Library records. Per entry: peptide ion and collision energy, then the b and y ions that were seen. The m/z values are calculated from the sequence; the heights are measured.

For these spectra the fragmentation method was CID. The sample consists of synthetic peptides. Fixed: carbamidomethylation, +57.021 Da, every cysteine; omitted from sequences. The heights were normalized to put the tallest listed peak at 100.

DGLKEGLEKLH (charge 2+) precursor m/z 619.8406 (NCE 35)
269.161 7 y2
272.142 1 b5++
286.140 2 b3
320.195 1 y5++
357.195 2 b7++
397.256 9 y3
413.227 2 y7++
414.235 2 b4
477.274 16 y8++
485.764 2 b9++
526.298 12 y4
533.816 12 y9++
542.306 10 b10++
543.277 18 b5
562.327 100 y10++
600.299 14 b6
639.382 4 y5
696.404 19 y6
713.383 6 b7
825.446 22 y7
842.425 10 b8
953.541 6 y8
970.520 10 b9
1066.625 9 y9
1083.604 29 b10
1123.647 1 y10

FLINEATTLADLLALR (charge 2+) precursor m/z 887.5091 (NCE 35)
261.160 3 b2
288.203 11 y2
359.240 33 y3
374.244 7 b3
472.324 18 y4
488.287 6 b4
585.408 31 y5
617.329 19 b5
688.366 2 b6
700.435 66 y6
700.891 66 y13++
757.433 17 y14++
771.472 100 y7
789.414 12 b7
813.975 14 y15++
890.462 2 b8
985.604 68 y9
1003.546 15 b9
1074.583 22 b10
1086.652 93 y10
1157.689 54 y11
1189.610 19 b11
1286.731 21 y12
1302.694 11 b12
1400.774 38 y13
1415.778 24 b13
1486.815 4 b14
1513.858 11 y14
1599.899 9 b15
1626.943 3 y15

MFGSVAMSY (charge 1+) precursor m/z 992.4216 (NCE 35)
279.116 1 b2
336.138 6 b3
400.154 6 y3
423.170 6 b4
471.191 5 y4
522.238 22 b5
570.259 7 y5
593.275 36 b6
657.291 4 y6
714.313 15 y7
724.316 63 b7
811.348 100 b8
861.381 5 y8

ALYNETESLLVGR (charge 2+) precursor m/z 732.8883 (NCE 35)
232.140 50 y2
331.209 50 y3
348.192 9 b3
437.753 1 y8++
444.293 64 y4
462.235 4 b4
502.275 1 y9++
557.377 19 y5
559.296 4 y10++
591.277 25 b5
640.828 80 y11++
644.409 43 y6
692.325 11 b6
697.370 4 y12++
773.452 33 y7
821.368 14 b7
874.499 66 y8
908.400 9 b8
1003.542 37 y9
1021.484 26 b9
1117.585 66 y10
1134.568 46 b10
1233.636 100 b11
1280.648 19 y11
1290.658 5 b12

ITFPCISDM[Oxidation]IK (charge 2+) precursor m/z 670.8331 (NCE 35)
215.139 2 b2
260.197 1 y2
361.691 1 y6++
362.207 1 b3
407.232 1 y3
441.707 1 y7++
459.260 1 b4
490.233 52 y8++
522.259 3 y4
563.767 100 y9++
609.291 9 y5
614.291 5 y10++
619.291 2 b5
722.375 3 y6
732.375 3 b6
819.407 1 b7
882.406 4 y7
934.434 1 b8
979.459 82 y8
1081.469 1 b9
1126.527 14 y9
1194.553 3 b10
1227.575 1 y10

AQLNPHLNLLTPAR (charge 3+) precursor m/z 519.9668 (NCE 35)
172.108 1 y3++
175.119 1 y1
200.103 10 b2
222.632 1 y4++
246.156 1 y2
279.174 1 y5++
313.187 3 b3
331.174 1 b6++
343.209 4 y3
387.716 1 b7++
427.230 4 b4
444.257 10 y4
449.279 1 y8++
501.280 6 b9++
524.283 1 b5
557.341 9 y5
557.822 9 b10++
566.335 24 y10++
608.346 2 b11++
623.357 18 y11++
656.872 1 b12++
661.342 1 b6
670.425 4 y6
679.899 100 y12++
692.391 1 b13++
743.928 1 y13++
774.426 1 b7
784.468 2 y7
888.469 1 b8
897.552 1 y8
1001.553 1 b9
1034.611 1 y9
1114.637 1 b10
1131.663 1 y10
1312.737 1 b12

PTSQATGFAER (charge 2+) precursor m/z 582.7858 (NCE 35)
175.119 6 y1
199.108 12 b2
286.140 5 b3
304.162 4 y2
340.672 2 y6++
375.199 15 y3
376.190 3 y7++
414.198 17 b4
440.220 3 y8++
483.736 4 y9++
485.235 20 b5
522.267 14 y4
534.259 5 y10++
579.289 12 y5
643.305 2 b7
680.336 79 y6
751.373 57 y7
790.373 5 b8
861.410 2 b9
879.432 20 y8
966.464 100 y9
990.453 7 b10
1067.512 19 y10

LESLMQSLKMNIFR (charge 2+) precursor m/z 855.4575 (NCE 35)
243.134 1 b2
322.187 5 y2
330.166 6 b3
435.271 6 y3
443.250 6 b4
461.271 3 y7++
549.314 20 y4
568.816 4 y9++
574.291 5 b5
581.304 1 b10++
634.336 21 y10++
638.325 2 b11++
680.355 54 y5
690.878 11 y11++
702.349 4 b6
734.394 100 y12++
768.402 2 b13++
789.381 8 b7
798.915 14 y13++
808.450 51 y6
902.465 5 b8
921.534 30 y7
1008.566 66 y8
1030.560 4 b9
1136.625 57 y9
1161.601 12 b10
1267.665 30 y10
1275.644 5 b11
1380.749 2 y11
1388.728 5 b12
1467.781 6 y12
1535.796 4 b13

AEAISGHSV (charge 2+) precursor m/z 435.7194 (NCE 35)
200.103 1 y4++
201.087 54 b2
205.118 4 y2
272.124 37 b3
300.161 2 y6++
335.680 7 y7++
342.177 5 y3
377.180 56 b8++
385.208 43 b4
399.199 39 y4
400.201 10 y8++
472.240 15 b5
486.231 92 y5
529.262 1 b6
599.315 38 y6
666.321 6 b7
670.352 100 y7
753.353 16 b8
799.394 1 y8